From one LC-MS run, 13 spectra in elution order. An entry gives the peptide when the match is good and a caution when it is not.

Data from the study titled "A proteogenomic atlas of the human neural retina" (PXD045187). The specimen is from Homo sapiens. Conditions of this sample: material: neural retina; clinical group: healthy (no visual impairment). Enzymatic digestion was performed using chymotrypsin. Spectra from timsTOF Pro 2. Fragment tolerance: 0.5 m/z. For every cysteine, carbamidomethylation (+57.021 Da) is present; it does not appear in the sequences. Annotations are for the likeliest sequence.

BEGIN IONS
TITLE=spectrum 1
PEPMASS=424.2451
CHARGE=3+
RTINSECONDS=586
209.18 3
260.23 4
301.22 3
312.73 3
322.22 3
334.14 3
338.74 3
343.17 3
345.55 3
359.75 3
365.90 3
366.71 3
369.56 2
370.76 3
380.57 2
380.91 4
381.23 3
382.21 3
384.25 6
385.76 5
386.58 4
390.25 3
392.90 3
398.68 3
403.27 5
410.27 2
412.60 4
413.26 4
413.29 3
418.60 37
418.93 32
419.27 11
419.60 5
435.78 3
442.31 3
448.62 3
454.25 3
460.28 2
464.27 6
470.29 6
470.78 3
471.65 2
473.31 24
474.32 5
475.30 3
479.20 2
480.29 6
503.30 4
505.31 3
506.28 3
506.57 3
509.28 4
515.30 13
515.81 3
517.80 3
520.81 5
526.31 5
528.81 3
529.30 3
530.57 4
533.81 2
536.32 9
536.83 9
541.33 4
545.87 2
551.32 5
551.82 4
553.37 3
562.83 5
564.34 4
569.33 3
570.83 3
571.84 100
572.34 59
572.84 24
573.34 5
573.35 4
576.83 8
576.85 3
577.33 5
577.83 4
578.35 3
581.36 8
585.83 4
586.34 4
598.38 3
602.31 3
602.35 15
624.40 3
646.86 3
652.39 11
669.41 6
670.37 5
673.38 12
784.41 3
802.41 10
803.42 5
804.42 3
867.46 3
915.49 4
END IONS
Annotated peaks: 473.31 [y4+], 602.35 [y5+ +E], 673.38 [y6+ +A], 802.41 [y7+ +E], 915.49 [y8+ +I], 536.32 [y9++ +R], 571.84 [y10++ +A], 598.38 [b5+], 669.41 [b6+ +A], 652.39 [b6-NH3+], 418.60 [prec-H2O+++], 474.32 [y4+ isotope], 803.42 [y7+ isotope]
Top hit: KARIEAENRAL
Estimated confidence: 95%
Calculated mass: 1269.7153 Da | Taxon: Homo sapiens

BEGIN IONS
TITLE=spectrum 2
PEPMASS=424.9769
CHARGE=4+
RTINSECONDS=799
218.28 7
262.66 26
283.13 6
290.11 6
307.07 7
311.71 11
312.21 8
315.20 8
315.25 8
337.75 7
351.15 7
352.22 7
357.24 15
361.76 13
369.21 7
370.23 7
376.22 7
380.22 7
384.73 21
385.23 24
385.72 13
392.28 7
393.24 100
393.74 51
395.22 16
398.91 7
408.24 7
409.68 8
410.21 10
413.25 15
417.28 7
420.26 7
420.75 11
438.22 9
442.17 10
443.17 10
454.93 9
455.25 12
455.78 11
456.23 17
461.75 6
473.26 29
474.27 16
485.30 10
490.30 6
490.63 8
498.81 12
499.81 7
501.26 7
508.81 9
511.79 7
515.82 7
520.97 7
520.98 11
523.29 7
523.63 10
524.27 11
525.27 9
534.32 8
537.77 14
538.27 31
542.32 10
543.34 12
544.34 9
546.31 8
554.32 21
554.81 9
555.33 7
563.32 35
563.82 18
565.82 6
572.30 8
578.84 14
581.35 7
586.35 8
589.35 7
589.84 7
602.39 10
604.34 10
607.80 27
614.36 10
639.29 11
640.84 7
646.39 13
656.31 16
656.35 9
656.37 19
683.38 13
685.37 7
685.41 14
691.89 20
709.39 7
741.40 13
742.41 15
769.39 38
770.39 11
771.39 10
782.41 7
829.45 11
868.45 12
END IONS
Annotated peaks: no assignments
Top hit: unknown

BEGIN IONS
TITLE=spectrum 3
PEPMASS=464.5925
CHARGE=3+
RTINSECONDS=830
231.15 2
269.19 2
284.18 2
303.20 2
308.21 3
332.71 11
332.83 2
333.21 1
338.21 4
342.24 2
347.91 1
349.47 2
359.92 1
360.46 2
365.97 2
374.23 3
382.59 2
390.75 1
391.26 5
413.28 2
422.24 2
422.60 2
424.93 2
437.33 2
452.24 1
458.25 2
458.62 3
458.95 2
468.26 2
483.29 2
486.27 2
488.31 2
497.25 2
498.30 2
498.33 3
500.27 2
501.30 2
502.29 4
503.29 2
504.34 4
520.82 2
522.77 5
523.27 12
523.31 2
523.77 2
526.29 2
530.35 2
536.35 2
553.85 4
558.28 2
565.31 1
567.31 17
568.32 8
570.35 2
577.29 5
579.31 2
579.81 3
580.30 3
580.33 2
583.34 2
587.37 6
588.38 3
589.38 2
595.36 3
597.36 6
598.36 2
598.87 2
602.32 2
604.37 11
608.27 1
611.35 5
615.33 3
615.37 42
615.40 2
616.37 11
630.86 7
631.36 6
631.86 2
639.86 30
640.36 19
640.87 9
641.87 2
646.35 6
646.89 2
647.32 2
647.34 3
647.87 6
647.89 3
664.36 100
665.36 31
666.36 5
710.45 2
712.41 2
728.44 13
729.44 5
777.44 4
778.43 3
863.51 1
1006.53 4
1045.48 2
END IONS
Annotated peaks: 338.21 [y2+ +RY], 567.31 [y4+ +TQ], 664.36 [y5+ +P], 332.71 [y5++], 777.44 [y6+ +I], 1006.53 [y8+ +TQ], 611.35 [y10++ +SK], 639.86 [y11++ +G], 615.37 [b6+], 308.21 [b6++], 728.44 [b7+ +I], 646.35 [y5-H2O+], 568.32 [y4+ isotope], 665.36 [y5+ isotope], 729.44 [b7+ isotope], 778.43 [y6+ isotope]
Top hit: IGSKTQIPTQRY
Estimated confidence: 98%
Calculated mass: 1390.7569 Da | Taxon: Homo sapiens

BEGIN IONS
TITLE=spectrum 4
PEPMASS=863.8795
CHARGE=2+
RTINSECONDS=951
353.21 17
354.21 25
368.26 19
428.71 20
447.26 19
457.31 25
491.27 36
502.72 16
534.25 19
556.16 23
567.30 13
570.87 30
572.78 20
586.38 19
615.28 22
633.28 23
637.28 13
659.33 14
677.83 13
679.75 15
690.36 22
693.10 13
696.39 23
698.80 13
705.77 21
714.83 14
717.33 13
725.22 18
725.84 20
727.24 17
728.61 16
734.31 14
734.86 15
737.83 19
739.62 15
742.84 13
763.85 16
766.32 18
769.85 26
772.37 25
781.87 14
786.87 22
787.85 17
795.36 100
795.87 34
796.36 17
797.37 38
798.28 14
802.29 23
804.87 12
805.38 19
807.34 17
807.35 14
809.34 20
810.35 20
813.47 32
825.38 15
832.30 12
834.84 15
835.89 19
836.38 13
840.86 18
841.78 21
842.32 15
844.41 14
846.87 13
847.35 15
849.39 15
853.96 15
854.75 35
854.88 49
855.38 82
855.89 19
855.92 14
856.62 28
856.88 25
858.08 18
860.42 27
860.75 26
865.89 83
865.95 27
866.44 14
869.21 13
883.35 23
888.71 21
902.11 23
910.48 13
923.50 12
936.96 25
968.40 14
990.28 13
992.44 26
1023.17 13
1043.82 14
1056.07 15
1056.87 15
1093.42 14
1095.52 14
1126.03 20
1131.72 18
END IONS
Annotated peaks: no assignments
Top hit: none found

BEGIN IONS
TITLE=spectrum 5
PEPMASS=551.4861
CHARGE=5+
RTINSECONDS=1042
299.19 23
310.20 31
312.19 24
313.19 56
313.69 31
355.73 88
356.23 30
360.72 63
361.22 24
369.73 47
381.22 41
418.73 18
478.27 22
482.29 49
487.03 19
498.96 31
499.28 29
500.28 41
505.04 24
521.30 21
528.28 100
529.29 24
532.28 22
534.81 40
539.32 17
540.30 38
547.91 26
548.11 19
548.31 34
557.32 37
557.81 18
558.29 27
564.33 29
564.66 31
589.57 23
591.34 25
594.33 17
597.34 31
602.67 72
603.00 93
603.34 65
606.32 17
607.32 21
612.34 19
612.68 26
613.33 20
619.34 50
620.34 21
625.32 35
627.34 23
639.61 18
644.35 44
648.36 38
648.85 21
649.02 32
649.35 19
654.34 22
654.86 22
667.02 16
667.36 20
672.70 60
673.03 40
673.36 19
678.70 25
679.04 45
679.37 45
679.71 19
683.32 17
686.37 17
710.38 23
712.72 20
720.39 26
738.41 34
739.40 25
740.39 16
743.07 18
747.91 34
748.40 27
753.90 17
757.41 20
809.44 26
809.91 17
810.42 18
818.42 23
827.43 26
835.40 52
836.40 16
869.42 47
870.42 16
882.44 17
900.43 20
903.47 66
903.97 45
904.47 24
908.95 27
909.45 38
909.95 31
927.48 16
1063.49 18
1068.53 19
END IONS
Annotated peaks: 310.20 [y2+ +KY], 482.29 [y4+ +TA], 619.34 [y5+ +H], 720.39 [y6+ +T], 835.40 [y7+ +D], 1063.49 [y9+ +DI], 908.95 [y16++], 528.28 [b4+], 625.32 [b5+ +P], 313.19 [b5++], 738.41 [b6+ +I], 369.73 [b6++], 809.44 [b7+ +A], 747.91 [b13++], 903.47 [b16++ +PVD], 818.42 [y7-NH3+], 607.32 [b5-H2O+], 381.22 [y3+ or b3+], 710.38 [a6+ or y19+++], 529.29 [b4+ isotope], 620.34 [y5+ isotope], 836.40 [y7+ isotope]
Top hit: HKDFPIAKGERQSPVDIDTHTAKY
Estimated confidence: 99%
Calculated mass: 2752.3933 Da | Taxon: Homo sapiens

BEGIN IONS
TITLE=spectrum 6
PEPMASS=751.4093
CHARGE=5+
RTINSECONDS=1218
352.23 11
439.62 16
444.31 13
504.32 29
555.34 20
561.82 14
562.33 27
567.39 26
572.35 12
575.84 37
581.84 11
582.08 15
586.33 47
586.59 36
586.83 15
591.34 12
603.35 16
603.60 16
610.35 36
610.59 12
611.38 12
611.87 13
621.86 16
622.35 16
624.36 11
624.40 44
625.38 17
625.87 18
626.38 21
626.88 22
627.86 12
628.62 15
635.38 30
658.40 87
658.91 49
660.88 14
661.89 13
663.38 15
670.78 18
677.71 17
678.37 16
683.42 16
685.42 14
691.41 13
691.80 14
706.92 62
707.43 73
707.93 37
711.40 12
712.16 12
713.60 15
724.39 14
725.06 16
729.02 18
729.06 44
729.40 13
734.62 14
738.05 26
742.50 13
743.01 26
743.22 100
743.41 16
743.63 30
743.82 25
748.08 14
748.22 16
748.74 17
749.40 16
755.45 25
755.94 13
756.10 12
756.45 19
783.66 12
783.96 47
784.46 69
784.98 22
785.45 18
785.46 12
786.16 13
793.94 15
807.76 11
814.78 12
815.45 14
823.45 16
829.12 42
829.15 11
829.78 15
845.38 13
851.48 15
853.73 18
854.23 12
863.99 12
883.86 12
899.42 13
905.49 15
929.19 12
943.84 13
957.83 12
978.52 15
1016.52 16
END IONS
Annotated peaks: no assignments
Top hit: unknown

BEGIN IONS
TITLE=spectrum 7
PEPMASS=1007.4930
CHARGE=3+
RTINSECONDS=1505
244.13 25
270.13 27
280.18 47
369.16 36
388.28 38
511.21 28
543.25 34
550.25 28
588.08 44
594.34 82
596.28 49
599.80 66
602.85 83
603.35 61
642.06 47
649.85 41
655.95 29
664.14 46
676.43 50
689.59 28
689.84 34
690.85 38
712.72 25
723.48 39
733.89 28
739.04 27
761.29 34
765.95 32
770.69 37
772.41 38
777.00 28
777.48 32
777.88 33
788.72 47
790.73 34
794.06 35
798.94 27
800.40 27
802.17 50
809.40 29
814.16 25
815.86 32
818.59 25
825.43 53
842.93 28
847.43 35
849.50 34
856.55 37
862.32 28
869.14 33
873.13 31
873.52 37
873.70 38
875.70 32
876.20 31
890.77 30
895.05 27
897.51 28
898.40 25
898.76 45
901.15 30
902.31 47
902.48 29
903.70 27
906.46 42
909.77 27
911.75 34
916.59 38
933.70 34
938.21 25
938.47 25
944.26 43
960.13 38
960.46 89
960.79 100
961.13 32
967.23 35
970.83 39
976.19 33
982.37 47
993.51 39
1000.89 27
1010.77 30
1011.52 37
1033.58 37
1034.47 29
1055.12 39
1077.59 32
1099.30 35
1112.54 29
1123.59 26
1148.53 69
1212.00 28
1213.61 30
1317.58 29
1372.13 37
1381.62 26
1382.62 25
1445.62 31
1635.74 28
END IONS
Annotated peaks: no assignments
Top hit: not identified

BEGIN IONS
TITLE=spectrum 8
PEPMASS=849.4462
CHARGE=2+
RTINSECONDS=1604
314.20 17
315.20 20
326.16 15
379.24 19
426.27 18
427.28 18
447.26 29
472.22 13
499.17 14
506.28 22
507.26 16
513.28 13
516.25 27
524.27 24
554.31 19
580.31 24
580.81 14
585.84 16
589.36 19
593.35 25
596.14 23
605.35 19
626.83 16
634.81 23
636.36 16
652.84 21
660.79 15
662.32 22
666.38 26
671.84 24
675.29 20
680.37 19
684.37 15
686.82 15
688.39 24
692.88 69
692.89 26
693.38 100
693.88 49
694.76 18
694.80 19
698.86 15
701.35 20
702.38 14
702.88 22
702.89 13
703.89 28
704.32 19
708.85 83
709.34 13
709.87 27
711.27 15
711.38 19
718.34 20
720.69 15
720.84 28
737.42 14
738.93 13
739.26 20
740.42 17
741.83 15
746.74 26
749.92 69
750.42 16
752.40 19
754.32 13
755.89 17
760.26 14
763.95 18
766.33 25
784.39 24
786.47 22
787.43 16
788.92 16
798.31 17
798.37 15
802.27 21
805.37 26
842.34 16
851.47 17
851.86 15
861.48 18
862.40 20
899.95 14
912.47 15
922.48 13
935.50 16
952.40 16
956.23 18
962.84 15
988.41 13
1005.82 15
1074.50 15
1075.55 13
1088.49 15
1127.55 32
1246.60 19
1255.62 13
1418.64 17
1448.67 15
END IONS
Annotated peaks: no assignments
Top hit: unassigned

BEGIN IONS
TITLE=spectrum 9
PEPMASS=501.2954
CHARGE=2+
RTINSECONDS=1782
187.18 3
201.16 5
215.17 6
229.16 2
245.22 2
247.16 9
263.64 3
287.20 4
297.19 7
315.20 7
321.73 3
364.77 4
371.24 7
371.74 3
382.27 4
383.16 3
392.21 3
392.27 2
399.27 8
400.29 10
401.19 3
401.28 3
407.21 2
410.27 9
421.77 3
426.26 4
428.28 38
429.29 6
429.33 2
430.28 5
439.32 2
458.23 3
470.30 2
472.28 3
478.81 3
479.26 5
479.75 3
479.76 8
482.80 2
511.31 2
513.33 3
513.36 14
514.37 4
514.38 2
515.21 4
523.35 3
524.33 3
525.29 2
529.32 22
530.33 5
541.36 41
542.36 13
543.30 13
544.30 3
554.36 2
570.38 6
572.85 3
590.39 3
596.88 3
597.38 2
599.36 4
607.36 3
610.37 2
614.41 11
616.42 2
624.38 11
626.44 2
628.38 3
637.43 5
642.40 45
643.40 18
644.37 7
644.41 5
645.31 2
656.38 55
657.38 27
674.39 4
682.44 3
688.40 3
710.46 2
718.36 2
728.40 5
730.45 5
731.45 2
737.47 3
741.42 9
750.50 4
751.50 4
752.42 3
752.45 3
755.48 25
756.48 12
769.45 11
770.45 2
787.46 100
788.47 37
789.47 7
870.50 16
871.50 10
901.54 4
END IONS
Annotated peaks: 247.16 [y2+ +DL], 730.45 [y6+], 787.46 [y7+ +G], 215.17 [b2+ +TI], 400.29 [b4+ +GK], 529.32 [b5+ +E], 642.40 [b6+ +I], 755.48 [b7+ +I], 870.50 [b8+ +D], 229.16 [y2-H2O+], 769.45 [y7-H2O+], 382.27 [b4-H2O+], 511.31 [b5-H2O+], 624.38 [b6-H2O+], 737.47 [b7-H2O+], 187.18 [a2+], 614.41 [a6+], 401.19 [b4+ isotope], 530.33 [b5+ isotope], 643.40 [b6+ isotope], 731.45 [y6+ isotope], 756.48 [b7+ isotope], 788.47 [y7+ isotope], 871.50 [b8+ isotope]
Top hit: TIGKEIIDL
Estimated confidence: 98%
Calculated mass: 1000.5805 Da

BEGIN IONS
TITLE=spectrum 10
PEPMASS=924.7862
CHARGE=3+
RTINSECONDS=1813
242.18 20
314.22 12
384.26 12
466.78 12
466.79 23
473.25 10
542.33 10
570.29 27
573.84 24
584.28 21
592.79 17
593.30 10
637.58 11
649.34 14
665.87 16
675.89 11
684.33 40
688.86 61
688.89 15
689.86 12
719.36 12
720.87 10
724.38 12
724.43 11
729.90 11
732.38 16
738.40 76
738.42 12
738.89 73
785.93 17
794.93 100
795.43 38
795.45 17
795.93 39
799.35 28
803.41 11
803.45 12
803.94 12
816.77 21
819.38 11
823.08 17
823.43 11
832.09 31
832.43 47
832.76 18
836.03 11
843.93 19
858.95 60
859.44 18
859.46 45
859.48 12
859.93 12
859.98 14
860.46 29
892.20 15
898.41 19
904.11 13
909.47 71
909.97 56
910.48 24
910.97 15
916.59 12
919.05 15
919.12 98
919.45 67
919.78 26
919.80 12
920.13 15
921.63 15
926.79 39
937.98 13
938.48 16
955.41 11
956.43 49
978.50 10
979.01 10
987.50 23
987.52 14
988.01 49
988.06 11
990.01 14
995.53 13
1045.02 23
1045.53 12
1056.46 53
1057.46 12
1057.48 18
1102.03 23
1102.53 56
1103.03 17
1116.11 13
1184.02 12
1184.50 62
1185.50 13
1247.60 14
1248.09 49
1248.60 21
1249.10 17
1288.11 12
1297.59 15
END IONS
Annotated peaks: 473.25 [y4+], 570.29 [y5+ +P], 684.33 [y6+ +N], 799.35 [y7+ +D], 898.41 [y8+ +V], 955.41 [y9+ +G], 1056.46 [y10+ +T], 1184.50 [y11+ +Q], 592.79 [y11++], 1297.59 [y12+ +I], 649.34 [y12++], 466.79 [b9++], 573.84 [b11++ +TL], 688.86 [b13++ +DD], 738.40 [b14++ +V], 794.93 [b15++ +I], 858.95 [b16++ +Q], 909.47 [b17++ +T], 937.98 [b18++ +G], 988.01 [b19++ +V], 1045.02 [b20++ +D], 1102.53 [b21++ +N], 1248.09 [b24++ +PGH], 832.43 [b24+++], 919.12 [prec-H2O+++], 1057.46 [y10+ isotope], 1185.50 [y11+ isotope]
Top hit: RAKSTPSGFTLDDVIQTGVDNPGHPY
Estimated confidence: 99%
Calculated mass: 2771.3515 Da | Taxon: Homo sapiens

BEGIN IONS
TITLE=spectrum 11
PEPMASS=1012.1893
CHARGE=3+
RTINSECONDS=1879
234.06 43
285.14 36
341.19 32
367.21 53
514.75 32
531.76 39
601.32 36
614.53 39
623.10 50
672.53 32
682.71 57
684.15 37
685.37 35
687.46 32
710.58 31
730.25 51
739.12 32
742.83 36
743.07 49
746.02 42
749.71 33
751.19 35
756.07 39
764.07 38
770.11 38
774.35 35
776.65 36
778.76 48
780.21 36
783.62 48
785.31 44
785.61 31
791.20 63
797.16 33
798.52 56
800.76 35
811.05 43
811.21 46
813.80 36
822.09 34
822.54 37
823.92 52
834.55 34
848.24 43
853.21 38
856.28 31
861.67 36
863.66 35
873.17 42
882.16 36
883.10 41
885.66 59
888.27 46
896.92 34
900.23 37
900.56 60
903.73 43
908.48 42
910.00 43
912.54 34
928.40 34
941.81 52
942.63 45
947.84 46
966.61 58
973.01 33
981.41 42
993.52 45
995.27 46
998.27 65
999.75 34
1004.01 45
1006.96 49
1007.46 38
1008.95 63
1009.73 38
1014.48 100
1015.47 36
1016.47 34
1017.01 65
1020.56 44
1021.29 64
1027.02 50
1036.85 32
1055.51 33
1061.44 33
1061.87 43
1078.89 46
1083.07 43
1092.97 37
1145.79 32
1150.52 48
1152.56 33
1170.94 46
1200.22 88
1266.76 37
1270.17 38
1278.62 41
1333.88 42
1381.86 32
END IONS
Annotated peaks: no assignments
Top hit: no reliable match

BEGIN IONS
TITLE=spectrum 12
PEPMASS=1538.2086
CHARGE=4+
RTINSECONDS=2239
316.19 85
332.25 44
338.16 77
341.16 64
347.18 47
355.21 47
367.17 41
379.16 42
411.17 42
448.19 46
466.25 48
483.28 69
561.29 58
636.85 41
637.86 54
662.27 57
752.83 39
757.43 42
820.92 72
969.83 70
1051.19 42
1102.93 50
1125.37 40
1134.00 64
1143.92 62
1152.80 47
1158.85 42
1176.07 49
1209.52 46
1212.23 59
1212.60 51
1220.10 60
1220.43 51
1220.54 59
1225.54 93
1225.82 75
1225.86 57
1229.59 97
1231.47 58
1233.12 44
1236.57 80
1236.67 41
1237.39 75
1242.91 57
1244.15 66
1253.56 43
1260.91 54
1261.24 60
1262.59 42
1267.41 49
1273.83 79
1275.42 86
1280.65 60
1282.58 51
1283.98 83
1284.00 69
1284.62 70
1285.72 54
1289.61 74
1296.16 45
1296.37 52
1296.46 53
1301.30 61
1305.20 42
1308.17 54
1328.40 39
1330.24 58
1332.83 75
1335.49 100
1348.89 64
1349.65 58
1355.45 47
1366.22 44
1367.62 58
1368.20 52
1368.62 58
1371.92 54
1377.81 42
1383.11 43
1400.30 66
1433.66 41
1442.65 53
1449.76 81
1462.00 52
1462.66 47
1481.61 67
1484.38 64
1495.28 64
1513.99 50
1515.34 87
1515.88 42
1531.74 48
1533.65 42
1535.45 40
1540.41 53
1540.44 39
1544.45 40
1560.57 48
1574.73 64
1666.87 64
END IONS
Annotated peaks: no assignments
Top hit: no confident match

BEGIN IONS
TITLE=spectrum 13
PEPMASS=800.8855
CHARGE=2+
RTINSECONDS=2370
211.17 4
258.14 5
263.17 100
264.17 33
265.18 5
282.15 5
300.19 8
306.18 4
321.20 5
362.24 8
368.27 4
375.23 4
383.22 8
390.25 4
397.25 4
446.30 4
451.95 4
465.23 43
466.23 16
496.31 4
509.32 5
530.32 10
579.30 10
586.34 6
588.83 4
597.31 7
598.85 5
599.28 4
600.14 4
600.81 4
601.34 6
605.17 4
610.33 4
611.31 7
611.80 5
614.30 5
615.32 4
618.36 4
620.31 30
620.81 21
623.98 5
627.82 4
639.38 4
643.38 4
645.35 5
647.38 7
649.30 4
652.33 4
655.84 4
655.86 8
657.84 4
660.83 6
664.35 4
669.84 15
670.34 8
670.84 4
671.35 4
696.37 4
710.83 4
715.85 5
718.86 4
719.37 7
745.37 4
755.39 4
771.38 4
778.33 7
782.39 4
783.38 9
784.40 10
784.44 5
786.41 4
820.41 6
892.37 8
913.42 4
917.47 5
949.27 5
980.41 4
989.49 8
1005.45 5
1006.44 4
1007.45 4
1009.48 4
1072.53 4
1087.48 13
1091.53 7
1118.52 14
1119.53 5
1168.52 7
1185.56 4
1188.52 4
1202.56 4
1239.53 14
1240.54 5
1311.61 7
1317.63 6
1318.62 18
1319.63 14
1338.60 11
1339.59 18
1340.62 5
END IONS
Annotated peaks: no assignments
Top hit: no reliable match